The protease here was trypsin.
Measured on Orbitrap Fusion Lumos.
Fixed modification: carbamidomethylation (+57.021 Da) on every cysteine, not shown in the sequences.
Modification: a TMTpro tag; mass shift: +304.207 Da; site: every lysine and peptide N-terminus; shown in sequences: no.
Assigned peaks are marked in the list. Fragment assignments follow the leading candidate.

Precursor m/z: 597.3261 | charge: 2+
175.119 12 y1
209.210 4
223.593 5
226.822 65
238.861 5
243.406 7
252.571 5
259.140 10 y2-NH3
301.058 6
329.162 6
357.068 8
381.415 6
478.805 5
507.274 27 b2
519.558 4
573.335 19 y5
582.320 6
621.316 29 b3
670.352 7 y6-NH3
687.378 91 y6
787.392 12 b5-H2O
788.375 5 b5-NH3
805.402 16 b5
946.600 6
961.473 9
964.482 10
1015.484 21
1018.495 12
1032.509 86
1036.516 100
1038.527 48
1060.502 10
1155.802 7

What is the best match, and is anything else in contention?
SDNPSITR (98%)

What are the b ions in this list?
b2, b3 and b5.

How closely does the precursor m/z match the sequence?
By calculation the m/z is 597.3259, which means an error of +0.3 ppm.